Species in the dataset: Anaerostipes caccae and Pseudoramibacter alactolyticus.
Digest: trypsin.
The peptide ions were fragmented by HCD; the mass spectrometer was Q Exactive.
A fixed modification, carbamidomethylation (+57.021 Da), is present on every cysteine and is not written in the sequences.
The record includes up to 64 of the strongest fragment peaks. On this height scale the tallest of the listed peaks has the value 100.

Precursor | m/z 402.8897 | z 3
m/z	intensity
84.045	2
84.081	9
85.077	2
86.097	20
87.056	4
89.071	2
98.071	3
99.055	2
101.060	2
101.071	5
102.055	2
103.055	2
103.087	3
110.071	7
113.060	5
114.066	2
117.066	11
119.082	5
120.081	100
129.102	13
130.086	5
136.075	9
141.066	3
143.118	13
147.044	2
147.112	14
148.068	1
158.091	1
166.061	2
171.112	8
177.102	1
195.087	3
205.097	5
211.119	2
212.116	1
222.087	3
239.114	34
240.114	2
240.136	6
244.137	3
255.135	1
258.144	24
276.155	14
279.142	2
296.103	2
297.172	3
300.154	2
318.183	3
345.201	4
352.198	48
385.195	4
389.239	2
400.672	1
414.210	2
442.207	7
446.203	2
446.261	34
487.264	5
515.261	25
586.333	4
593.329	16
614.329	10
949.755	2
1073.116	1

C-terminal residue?
K (lysine).

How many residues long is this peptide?
Its length is 10 residues.

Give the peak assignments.
147.112 -> y1, 276.155 -> y2, 389.239 -> y3, 446.261 -> y4, 593.329 -> y5, 239.114 -> b2, 352.198 -> b3, 515.261 -> b4, 614.329 -> b5, 129.102 -> y1-H2O, 130.086 -> y1-NH3, 258.144 -> y2-H2O, 211.119 -> a2, 487.264 -> a4, 586.333 -> a5, 143.118 -> int(GI-CO), 171.112 -> int(GI), 177.102 -> int(FG-CO), 205.097 -> int(FG), 300.154 -> int(GIE), 318.183 -> int(FGI), 414.210 -> int(HLY), 84.045 -> imm(E-H2O), 84.081 -> imm(K-NH3), 86.097 -> imm(L/I), 102.055 -> imm(E), 110.071 -> imm(H), 120.081 -> imm(F), 136.075 -> imm(Y)

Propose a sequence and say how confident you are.
THLYVFGIEK
Certainty: 99%